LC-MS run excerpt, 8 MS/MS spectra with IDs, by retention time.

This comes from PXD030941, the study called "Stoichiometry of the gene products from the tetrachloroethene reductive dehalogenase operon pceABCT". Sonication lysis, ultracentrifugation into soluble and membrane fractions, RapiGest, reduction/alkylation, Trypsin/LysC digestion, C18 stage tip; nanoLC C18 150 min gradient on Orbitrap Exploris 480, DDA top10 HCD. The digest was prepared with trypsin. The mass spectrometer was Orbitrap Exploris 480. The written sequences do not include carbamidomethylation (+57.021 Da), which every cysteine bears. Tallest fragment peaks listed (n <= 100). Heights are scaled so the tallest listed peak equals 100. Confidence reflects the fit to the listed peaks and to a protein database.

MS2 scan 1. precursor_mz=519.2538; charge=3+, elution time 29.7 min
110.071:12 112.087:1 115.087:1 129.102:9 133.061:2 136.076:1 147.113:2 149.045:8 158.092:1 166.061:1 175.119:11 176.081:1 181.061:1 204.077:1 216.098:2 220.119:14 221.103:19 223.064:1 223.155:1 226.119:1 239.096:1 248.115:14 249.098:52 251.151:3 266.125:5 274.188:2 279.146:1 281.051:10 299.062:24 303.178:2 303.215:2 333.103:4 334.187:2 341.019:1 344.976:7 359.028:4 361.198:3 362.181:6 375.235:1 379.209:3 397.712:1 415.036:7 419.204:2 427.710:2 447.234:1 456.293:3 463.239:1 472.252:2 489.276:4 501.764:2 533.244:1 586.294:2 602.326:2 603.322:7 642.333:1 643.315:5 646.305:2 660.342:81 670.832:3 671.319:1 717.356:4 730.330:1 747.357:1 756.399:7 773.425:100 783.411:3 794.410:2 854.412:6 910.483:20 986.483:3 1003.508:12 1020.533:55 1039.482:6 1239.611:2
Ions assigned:
175.119	y1 +R
303.178	y2 +Q
602.326	y5 +GLE
717.356	y6 +D
854.412	y7 +H
427.710	y7++
1239.611	y11
670.832	y12++ +T
216.098	b2 +SQ
158.092	y1-NH3
110.071	imm(H)
112.087	imm(R-NH3)
Match: SQTAADKHDGLEQR
Probability correct: 90%
Modified residues: none; Precursor error: +0.6 ppm; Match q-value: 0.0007; Stretches of unproven order: S1-Q2, A4-K7, G10-E12

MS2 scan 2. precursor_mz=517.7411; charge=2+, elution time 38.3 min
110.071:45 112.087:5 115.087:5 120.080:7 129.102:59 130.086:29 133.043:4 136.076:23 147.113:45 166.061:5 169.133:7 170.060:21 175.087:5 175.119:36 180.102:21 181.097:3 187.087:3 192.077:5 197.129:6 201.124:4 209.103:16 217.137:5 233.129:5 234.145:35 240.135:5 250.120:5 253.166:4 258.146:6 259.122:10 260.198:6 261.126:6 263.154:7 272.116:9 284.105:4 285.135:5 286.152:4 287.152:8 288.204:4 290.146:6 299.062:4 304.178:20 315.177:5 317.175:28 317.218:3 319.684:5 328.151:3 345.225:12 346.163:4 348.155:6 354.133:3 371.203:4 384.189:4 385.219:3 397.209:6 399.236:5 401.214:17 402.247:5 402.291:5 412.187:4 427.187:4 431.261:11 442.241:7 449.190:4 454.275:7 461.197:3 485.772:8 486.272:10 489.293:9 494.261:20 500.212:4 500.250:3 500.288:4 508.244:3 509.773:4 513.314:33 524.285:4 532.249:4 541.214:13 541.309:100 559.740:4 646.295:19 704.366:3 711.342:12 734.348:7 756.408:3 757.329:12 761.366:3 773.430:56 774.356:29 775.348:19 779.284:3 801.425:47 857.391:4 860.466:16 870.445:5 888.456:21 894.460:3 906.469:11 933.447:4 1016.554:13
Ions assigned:
175.119	y1 +R
401.214	y3 +PE
532.249	y4 +M
646.295	y5 +N
774.356	y6 +Q
461.197	y7++ +M[+15.9949]
261.126	b2 +LM[+15.9949]
286.152	y2-H2O
384.189	y3-NH3
757.329	y6-NH3
857.391	y7-CH4SO
197.129	b2-CH4SO
233.129	a2
112.087	imm(R-NH3)
Match: LM[+15.9949]QNMPER
Probability correct: 90%
Modified residues: oxidation on M2; Precursor error: -0.8 ppm; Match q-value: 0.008; Stretches of unproven order: P6-E7

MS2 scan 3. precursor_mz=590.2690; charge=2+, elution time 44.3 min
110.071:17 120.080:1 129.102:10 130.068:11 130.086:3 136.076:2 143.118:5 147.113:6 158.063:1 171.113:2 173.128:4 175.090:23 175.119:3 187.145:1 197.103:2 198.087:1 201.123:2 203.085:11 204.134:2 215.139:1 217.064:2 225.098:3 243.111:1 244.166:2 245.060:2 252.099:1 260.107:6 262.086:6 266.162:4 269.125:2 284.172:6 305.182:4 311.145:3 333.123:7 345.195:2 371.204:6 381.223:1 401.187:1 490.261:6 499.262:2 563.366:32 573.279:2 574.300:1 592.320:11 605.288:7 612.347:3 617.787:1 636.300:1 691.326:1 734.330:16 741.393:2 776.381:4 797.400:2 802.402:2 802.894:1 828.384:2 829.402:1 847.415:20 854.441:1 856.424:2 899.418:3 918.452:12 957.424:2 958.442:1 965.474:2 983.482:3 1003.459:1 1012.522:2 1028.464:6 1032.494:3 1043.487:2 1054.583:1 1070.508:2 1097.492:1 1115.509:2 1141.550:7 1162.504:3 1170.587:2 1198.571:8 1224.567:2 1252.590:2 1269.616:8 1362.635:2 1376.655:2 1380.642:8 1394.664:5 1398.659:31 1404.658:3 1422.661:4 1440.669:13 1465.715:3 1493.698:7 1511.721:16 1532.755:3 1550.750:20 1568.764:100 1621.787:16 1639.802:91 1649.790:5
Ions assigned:
175.119	y1 +R
490.261	y4 +SVE
605.288	y5 +D
734.330	y6 +E
847.415	y7 +L
918.452	y8 +A
1032.494	y9 +N
262.086	b2 +M[+15.9949]N
333.123	b3 +A
829.402	y7-H2O
198.087	b2-CH4SO
245.060	b2-NH3
269.125	b3-CH4SO
Match: M[+15.9949]NALEDSVER
Probability correct: 90%
Modified residues: oxidation on M1; Precursor error: -0.3 ppm; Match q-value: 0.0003; Stretches of unproven order: S7-E9
Another precursor seems to contribute: MAGIEQERDELQSHK (3+, m/z 590.95): y1 147.113, b2 203.085, b3 260.107, y2 284.172, y3 371.204, y4 499.262, y5 612.347, y6 741.393, y8 1012.522, y10 1269.616, y11 1398.659, y13 1568.764, y14 1639.802

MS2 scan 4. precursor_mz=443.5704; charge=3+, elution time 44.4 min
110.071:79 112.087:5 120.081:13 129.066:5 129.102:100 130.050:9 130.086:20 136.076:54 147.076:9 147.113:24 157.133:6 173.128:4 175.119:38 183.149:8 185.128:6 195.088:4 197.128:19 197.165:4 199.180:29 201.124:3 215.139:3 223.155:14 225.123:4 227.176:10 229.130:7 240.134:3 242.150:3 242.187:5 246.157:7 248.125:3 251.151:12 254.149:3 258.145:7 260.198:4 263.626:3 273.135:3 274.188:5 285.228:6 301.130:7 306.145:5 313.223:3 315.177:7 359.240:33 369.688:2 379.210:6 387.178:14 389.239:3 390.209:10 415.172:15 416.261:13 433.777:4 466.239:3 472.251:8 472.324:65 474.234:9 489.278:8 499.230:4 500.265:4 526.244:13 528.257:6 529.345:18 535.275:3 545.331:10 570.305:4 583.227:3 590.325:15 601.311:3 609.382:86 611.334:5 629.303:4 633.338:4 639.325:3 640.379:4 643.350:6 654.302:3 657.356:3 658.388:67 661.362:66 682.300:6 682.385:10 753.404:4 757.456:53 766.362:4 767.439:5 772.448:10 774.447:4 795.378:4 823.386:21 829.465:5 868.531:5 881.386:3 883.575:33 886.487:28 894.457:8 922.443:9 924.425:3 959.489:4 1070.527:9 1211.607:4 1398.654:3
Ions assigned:
147.113	y1 +K
389.239	y3 +LE
545.331	y5 +GV
682.385	y6 +H
959.489	y8 +NY
242.150	b2 +QL
129.102	y1-H2O
130.086	y1-NH3
258.145	y2-H2O
1070.527	y9-NH3
535.275	y9-H2O++
225.123	b2-NH3
466.239	b4-H2O
629.303	b5-H2O
766.362	b6-H2O
823.386	b7-H2O
922.443	b8-H2O
415.172	internal NYH
110.071	imm(H)
136.076	imm(Y)
Match: QLQNYHGVLEK
Probability correct: 99%
Modified residues: none; Precursor error: +0.7 ppm; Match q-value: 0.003; Stretches of unproven order: Q1-L2, N4-Y5, G7-V8, L9-E10

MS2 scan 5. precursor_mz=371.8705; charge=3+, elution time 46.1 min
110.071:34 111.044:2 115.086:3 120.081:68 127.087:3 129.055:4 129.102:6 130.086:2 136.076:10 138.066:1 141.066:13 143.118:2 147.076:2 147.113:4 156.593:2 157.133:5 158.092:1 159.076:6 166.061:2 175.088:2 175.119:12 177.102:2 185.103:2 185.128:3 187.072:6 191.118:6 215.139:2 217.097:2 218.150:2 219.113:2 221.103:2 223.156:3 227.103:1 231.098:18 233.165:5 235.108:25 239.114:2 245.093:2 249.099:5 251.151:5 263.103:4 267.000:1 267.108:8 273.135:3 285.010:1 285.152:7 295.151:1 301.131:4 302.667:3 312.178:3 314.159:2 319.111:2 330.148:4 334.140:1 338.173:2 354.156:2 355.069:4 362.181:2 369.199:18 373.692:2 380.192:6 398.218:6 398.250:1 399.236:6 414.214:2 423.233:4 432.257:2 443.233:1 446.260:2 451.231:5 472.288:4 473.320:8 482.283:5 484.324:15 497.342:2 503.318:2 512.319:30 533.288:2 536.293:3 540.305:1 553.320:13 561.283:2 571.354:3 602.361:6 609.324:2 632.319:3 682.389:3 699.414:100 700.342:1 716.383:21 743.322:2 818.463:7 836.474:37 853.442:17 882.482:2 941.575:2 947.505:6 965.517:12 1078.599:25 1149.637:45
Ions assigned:
175.119	y1 +R
312.178	y2 +H
156.593	y2++
369.199	y3 +G
185.103	y3++
482.283	y4 +L
553.320	y5 +A
716.383	y6 +Y
853.442	y7 +H
285.152	y7+++
398.218	b3 +FLH
561.283	b4 +Y
632.319	b5 +A
158.092	y1-NH3
295.151	y2-NH3
536.293	y5-NH3
233.165	a2
533.288	a4
414.214	internal LHY
110.071	imm(H)
120.081	imm(F)
136.076	imm(Y)
Match: FLHYALGHR
Probability correct: 99%
Modified residues: none; Precursor error: +1.5 ppm; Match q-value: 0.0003; Stretches of unproven order: F1-L2
Another precursor seems to contribute: ADFALEHPEAVKR (4+, m/z 371.45): b2 187.072, b3 334.140, y4 473.320, y5 602.361, y6 699.414, y7 836.474, y8 965.517, y9 1078.599, y10 1149.637

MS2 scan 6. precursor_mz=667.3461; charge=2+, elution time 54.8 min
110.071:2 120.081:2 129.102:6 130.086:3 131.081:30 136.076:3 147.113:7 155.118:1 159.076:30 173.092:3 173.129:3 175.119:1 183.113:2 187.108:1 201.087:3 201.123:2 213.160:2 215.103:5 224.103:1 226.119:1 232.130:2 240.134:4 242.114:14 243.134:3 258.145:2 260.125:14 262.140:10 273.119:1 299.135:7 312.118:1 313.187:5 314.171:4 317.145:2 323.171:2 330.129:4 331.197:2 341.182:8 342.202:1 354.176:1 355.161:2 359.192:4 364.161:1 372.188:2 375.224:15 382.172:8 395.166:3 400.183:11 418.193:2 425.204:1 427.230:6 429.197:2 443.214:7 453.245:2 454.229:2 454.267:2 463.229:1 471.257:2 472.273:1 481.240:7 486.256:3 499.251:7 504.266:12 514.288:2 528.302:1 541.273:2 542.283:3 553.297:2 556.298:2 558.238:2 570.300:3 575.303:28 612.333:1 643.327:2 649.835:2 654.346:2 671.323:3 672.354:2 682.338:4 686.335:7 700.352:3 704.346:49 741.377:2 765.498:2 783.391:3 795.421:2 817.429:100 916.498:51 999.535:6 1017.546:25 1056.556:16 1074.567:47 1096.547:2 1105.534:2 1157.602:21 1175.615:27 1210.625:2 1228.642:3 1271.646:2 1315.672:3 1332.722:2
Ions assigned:
147.113	y1 +K
262.140	y2 +D
375.224	y3 +L
504.266	y4 +E
575.303	y5 +A
704.346	y6 +E
817.429	y7 +I
916.498	y8 +V
1017.546	y9 +T
1074.567	y10 +G
1175.615	y11 +T
159.076	b2 +SA
260.125	b3 +T
317.145	b4 +G
418.193	b5 +T
129.102	y1-H2O
130.086	y1-NH3
486.256	y4-H2O
686.335	y6-H2O
999.535	y9-H2O
1056.556	y10-H2O
1157.602	y11-H2O
1228.642	y12-H2O
242.114	b3-H2O
299.135	b4-H2O
400.183	b5-H2O
499.251	b6-H2O
612.333	b7-H2O
741.377	b8-H2O
131.081	a2
232.130	a3
173.092	internal AT
173.129	internal TV-CO
183.113	internal TV-H2O
201.087	internal EA
201.123	internal TV
213.160	internal VI
240.134	internal GTV-H2O
243.134	internal IE
258.145	internal GTV
312.118	internal EAE-H2O
314.171	internal IEA
330.129	internal EAE
342.202	internal VIE
359.192	internal TGTV
429.197	internal AELD
443.214	internal IEAE
Match: SATGTVIEAELDK
Probability correct: 99%
Modified residues: none; Precursor error: +0.3 ppm; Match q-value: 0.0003; Stretches of unproven order: S1-A2

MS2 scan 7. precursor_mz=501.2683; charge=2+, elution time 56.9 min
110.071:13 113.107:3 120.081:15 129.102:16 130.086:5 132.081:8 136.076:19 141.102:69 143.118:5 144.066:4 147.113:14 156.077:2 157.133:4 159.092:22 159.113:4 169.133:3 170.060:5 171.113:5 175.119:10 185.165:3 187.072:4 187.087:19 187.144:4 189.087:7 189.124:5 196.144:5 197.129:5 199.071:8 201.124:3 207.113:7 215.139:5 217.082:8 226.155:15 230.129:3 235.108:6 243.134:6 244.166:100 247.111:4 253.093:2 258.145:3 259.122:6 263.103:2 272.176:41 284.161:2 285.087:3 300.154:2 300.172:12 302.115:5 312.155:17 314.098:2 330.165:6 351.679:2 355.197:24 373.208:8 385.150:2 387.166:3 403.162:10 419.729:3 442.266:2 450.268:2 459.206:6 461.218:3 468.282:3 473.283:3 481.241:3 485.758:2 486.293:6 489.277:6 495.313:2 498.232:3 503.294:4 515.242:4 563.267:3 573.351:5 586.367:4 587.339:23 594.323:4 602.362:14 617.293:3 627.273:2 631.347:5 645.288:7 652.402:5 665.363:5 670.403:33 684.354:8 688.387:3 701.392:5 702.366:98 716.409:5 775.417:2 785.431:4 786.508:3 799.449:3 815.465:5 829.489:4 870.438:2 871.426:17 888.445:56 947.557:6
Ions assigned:
147.113	y1 +K
244.166	y2 +P
373.208	y3 +E
486.293	y4 +L
587.339	y5 +T
702.366	y6 +D
888.445	y7 +W
300.172	b2 +LW
129.102	y1-H2O
130.086	y1-NH3
226.155	y2-H2O
355.197	y3-H2O
468.282	y4-H2O
684.354	y6-H2O
870.438	y7-H2O
871.426	y7-NH3
498.232	b4-H2O
272.176	a2
187.144	internal TL-CO
189.087	internal DT-CO
197.129	internal TL-H2O
199.071	internal DT-H2O
215.139	internal TL
217.082	internal DT
243.134	internal LE
302.115	internal WD
312.155	internal DTL-H2O
330.165	internal DTL
385.150	internal WDT-H2O
403.162	internal WDT
459.206	internal DTLE
159.092	imm(W)
Match: LWDTLEPK
Probability correct: 99%
Modified residues: none; Precursor error: -0.9 ppm; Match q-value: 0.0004; Stretches of unproven order: none

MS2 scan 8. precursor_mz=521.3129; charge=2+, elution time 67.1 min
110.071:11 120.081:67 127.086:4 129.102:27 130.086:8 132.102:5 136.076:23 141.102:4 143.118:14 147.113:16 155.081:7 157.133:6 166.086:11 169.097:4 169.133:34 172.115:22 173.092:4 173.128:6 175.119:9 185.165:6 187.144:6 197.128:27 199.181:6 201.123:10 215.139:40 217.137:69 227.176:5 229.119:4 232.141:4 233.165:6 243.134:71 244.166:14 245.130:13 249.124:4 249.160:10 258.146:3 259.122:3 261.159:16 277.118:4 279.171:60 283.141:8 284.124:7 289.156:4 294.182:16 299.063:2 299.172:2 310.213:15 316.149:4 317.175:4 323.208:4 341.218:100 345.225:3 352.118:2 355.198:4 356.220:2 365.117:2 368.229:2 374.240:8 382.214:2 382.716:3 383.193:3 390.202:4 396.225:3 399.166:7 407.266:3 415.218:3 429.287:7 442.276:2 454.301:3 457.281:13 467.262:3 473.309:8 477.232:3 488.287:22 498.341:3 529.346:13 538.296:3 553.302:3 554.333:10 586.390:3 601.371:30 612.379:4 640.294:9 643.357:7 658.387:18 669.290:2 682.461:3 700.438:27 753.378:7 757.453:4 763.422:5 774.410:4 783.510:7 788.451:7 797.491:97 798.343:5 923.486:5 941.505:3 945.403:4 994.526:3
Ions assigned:
147.113	y1 +K
244.166	y2 +P
341.218	y3 +P
488.287	y4 +F
601.371	y5 +I
700.438	y6 +V
797.491	y7 +P
245.130	b2 +MI
554.333	b5 +PVI
129.102	y1-H2O
130.086	y1-NH3
323.208	y3-H2O
217.137	a2
310.213	internal IPV
457.281	internal PVIF
120.081	imm(F)
Match: MIPVIFPPK
Probability correct: 99%
Modified residues: none; Precursor error: +1.9 ppm; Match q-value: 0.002; Stretches of unproven order: M1-I2